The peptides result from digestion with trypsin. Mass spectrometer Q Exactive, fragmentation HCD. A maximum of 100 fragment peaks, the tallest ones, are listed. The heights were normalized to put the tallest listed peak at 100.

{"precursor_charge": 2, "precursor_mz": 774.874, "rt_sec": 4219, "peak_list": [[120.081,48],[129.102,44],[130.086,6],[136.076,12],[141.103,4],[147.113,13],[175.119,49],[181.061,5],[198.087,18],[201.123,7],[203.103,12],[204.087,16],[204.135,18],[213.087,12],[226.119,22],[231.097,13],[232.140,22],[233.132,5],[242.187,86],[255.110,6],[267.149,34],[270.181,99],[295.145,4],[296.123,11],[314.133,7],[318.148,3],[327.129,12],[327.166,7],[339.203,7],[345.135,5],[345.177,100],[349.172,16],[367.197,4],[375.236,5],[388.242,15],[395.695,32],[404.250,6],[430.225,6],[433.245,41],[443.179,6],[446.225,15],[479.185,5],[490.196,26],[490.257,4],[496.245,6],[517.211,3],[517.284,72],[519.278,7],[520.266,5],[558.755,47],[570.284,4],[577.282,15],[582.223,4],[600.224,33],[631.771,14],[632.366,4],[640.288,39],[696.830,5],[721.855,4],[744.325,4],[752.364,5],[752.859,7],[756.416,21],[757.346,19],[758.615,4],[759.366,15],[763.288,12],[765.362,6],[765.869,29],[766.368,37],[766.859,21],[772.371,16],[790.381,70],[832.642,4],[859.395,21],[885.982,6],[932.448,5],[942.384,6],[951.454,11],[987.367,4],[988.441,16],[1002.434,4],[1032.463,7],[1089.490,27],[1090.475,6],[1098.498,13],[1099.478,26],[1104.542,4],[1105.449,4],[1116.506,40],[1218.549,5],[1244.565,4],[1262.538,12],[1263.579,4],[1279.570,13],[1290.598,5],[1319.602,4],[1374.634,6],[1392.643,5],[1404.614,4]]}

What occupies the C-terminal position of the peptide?
Arginine, i.e. R.

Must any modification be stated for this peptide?
Yes, record carbamidomethylation on the N-terminus.

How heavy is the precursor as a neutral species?
Subtract 1.00728 from the m/z and multiply the result by 2: 1547.733 Da.

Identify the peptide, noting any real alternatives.
#1 (cam)-VLYPNDGTDEGRR - 85%

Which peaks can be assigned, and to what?
| m/z | ion |
|---|---|
| 175.119 | y1 |
| 388.242 | y3 |
| 517.284 | y4 |
| 790.381 | y7 |
| 395.695 | y7^2 |
| 1116.506 | y10 |
| 558.755 | y10^2 |
| 1279.570 | y11 |
| 640.288 | y11^2 |
| 1392.643 | y12 |
| 696.830 | y12^2 |
| 270.181 | b2 |
| 433.245 | b3 |
| 759.366 | b6 |
| 1032.463 | b9 |
| 1374.634 | b12 |
| 772.371 | y7-H2O |
| 1002.434 | y9-NH3 |
| 1098.498 | y10-H2O |
| 1099.478 | y10-NH3 |
| 1262.538 | y11-NH3 |
| 631.771 | y11-NH3^2 |
| 129.102 | a1 |
| 242.187 | a2 |
| 765.869 | prec-H2O^2 |
| 766.368 | prec-NH3^2 |
| 327.129 | internal-PND |
| 490.196 | internal-YPND |
| 600.224 | internal-PNDGTD |
| 136.076 | immonium Y |

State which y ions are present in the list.
y1, y3, y4, y7, y10, y11 and y12.